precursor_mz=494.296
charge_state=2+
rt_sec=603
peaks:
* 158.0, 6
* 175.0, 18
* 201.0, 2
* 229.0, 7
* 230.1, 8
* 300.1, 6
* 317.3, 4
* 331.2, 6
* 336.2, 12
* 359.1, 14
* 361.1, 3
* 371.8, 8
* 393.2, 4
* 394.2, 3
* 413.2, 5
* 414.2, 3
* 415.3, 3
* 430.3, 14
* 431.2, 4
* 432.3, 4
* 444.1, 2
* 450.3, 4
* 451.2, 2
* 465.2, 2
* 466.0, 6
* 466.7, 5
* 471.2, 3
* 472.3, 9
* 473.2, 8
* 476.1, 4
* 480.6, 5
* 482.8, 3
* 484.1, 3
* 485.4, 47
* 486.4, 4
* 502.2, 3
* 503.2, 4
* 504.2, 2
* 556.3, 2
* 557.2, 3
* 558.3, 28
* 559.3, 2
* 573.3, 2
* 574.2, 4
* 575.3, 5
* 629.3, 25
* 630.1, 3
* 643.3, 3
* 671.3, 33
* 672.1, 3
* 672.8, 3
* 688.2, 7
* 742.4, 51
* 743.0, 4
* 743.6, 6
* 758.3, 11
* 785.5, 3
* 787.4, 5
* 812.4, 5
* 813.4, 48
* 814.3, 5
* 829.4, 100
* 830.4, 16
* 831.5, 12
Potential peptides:
1) [TMT6plex]-EAQLAAR - 95%
Modified residues: a TMT 6/10/11-plex tag on the N-terminus; Monoisotopic mass: 986.5712 Da; Explained intensity: 49%; Cleavages seen: 4 of 6; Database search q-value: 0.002; Observed mass: 986.577 Da
Fragment annotation:
mz,ion
158.0,y1-17
175.0,y1
229.0,y2-17
300.1,y3-17
317.3,y3
331.2,a1
359.1,b1
430.3,y4 or b2
485.4,p-18^2
558.3,y5 or b3
629.3,y6
643.3,a4
671.3,b4
742.4,b5
813.4,b6
814.3,b6 13C

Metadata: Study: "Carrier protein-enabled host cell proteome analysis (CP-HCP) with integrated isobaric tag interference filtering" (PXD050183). In terms of species, the sample is from Escherichia coli. DH5-alpha E. coli grown in LB, lysed, trypsin-digested, TMT-labelled and multiplexed with varying carrier proteome and BSA; analysed on Orbitrap Fusion by data-dependent MS2 or SPS-MS3 with real-time search. Recorded for this sample: strain: DH5-alpha; material: cell lysate digest; medium: LB broth. The peptides result from digestion with trypsin. MS/MS on Orbitrap Fusion, fragmentation by CID. MS2 resolution: low (0.5 m/z tolerance).